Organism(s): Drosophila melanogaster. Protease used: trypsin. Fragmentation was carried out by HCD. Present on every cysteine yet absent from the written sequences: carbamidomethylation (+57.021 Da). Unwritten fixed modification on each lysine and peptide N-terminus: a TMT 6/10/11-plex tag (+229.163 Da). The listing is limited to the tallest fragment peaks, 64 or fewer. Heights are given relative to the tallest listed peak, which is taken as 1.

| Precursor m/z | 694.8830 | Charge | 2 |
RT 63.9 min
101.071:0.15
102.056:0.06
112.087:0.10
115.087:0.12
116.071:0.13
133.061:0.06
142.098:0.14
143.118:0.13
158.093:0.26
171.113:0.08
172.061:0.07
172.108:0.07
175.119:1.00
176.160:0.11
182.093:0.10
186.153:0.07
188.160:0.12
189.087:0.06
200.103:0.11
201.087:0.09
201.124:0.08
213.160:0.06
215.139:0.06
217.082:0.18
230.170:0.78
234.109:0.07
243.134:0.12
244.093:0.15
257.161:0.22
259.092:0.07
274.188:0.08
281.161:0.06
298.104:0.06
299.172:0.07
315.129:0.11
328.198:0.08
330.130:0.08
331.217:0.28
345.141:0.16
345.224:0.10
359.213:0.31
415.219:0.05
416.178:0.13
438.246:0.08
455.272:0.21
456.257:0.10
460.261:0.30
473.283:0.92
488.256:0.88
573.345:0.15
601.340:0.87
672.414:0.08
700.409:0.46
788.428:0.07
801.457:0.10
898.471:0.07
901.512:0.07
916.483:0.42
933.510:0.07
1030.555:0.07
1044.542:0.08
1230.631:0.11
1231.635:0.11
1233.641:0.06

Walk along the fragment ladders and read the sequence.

The precursor m/z of 694.8830 at charge 2+ translates to a neutral mass of 1387.751 Da.

y series, C-terminal end first, starting from the mass of water plus a proton (19.018):
y1 175.119: +156.101 = R
y2 274.188: +99.069 = V
y3 345.224: +71.036 = A
y4 473.283: +128.059 = Q
y(n) 788.428: +315.145 = a stretch of undetermined residues
y(n) 901.512: +113.084 = L/I
y(n) 1030.555: +129.043 = E
Remaining mass between the last y ion and MH+: 358.20 = E with the terminal +229.16

Reading from the N-terminal end, the b series starts at a proton (1.007):
b1 359.213: +358.206 = E with the terminal +229.16
b2 488.256: +129.043 = E
b3 601.340: +113.084 = L/I
b4 700.409: +99.069 = V
b5 801.457: +101.048 = T
b6 916.483: +115.026 = D
b7 1044.542: +128.059 = Q
Delta mass, final b ion to full peptide (MH+ minus water): 326.21 = a stretch of undetermined residues

Assigned peptide EELVTDQAVR, theoretical mass 1387.751 Da. The steps do not tell L from I, so the letters chosen there are not shown by the ladders.

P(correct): 99%
Peak annotations: {"Imm-Q": 101.071, "Imm-E": 102.056, "Imm-R-NH3": 112.087, "int AV-CO": 143.118, "y1-NH3": 158.093, "int AV": 171.113, "int QA-CO": 172.108, "y1": 175.119, "int TD-CO": 189.087, "int QA": 200.103, "int VT": 201.124, "int LV": 213.160, "int EL-CO": 215.139, "int TD": 217.082, "intact tag": 230.170, "int EL": 243.134, "int DQ": 244.093, "y2-NH3": 257.161, "y2": 274.188, "int QAV": 299.172, "int DQA": 315.129, "y3-NH3": 328.198, "a1": 331.217, "int TDQ": 345.141, "y3": 345.224, "b1": 359.213, "int TDQA": 416.178, "y4-H2O": 455.272, "y4-NH3": 456.257, "a2": 460.261, "y4": 473.283, "b2": 488.256, "a3": 573.345, "b3": 601.340, "a4": 672.414, "b4": 700.409, "y7": 788.428, "b5": 801.457, "b6-H2O": 898.471, "y8": 901.512, "b6": 916.483, "y9": 1030.555, "b7": 1044.542}